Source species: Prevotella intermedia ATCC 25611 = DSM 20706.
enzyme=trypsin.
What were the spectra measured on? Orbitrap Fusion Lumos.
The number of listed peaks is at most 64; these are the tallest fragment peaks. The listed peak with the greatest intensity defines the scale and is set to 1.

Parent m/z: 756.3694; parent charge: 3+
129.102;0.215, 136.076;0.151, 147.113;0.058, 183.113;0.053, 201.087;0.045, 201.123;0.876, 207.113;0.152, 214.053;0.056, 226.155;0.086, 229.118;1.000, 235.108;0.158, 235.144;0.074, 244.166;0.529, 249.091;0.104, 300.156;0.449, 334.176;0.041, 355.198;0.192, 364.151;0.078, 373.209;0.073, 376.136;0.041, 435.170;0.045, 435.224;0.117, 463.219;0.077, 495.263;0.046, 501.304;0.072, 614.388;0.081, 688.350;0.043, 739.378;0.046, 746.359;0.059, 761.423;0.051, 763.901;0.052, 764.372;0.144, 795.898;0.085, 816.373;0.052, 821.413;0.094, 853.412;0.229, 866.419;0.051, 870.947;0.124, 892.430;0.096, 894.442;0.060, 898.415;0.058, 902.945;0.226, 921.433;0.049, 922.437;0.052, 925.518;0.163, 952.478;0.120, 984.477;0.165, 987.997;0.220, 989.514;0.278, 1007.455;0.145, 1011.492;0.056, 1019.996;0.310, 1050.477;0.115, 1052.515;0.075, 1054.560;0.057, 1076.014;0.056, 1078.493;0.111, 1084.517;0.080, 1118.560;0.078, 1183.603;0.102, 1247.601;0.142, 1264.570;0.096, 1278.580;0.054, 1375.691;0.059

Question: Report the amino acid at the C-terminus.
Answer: K (lysine).

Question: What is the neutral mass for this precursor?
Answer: 2266.086 Da, the result of (m/z minus 1.00728) times 3.

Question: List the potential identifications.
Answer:
1) VEAYVDNTKEEPMM[Oxidation]LKEPK	0.90
2) VEAYVDNTKEEPM[Oxidation]MLKEPK	0.10

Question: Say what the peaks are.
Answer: 229.118 b2; 201.123 a2; 244.166 y2; 300.156 b3; 1019.996 y17 2+; 989.514 y8; 853.412 y14 2+; 902.945 y15 2+; 987.997 y17-CH4SO 2+; 129.102 y1-H2O; 355.198 y3-H2O; 984.477 y16 2+; 925.518 y8-CH4SO; 235.108 int. AY; 207.113 int. AY-CO; 136.076 immonium Y; 1247.601 y10; 870.947 y15-CH4SO 2+; 952.478 y16-CH4SO 2+; 435.224 a4; 1183.603 y10-CH4SO; 821.413 y14-CH4SO 2+; 226.155 y2-H2O; 795.898 y13 2+; 614.388 y5; 1084.517 y18 2+; 364.151 int. EAY; 1118.560 y9; 463.219 b4; 1052.515 y18-CH4SO 2+; 373.209 y3; 501.304 y4; 1375.691 y11; 746.359 int. PMM[Oxidation]LKE; 147.113 y1; 1054.560 y9-CH4SO; 1076.014 y18-NH3 2+; 1011.492 y17-NH3 2+; 1278.580 b11; 763.901 y13-CH4SO 2+; 761.423 y6; 495.263 y8 2+; 201.087 int. EA; 688.350 y11 2+; 334.176 int. AYV; 376.136 int. PMM[Oxidation]
Probable second peptide in the scan: TM[Oxidation]WADGAPGYQSGR [z=2] - 249.091 b2; 435.170 b3; 764.372 y7; 892.430 y9; 1007.455 y10; 1078.493 y11; 1264.570 y12